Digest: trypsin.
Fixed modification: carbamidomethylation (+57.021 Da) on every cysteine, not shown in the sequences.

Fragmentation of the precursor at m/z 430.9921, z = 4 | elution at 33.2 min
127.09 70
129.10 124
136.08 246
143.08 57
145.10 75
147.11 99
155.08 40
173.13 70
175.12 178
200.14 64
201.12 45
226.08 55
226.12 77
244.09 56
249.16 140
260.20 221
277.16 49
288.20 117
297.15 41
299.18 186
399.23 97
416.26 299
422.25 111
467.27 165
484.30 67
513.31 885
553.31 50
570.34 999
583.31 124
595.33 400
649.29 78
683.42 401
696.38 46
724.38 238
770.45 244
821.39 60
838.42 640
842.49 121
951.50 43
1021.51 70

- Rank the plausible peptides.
  AARPAQENISLGPQIR, probability 99%

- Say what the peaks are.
  internal-GP-CO at 127.09 | b2+ at 143.08 | internal-GP at 155.08 | internal-IS-CO at 173.13 | y1+ at 175.12 | internal-IS at 201.12 | internal-EN-H2O at 226.08 | internal-PQ at 226.12 | internal-EN at 244.09 | y5-NH3++ at 277.16 | y2+ at 288.20 | internal-PAQ at 297.15 | b3+ at 299.18 | y3-NH3+ at 399.23 | y3+ at 416.26 | b5+ at 467.27 | y4+ at 513.31 | y5-NH3+ at 553.31 | y5+ at 570.34 | b6+ at 595.33 | y6+ at 683.42 | a7+ at 696.38 | b7+ at 724.38 | y7+ at 770.45 | b8-NH3+ at 821.39 | b8+ at 838.42 | b9+ at 951.50 | b10-NH3+ at 1021.51

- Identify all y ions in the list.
  y1, y2, y3, y4, y5, y6 and y7.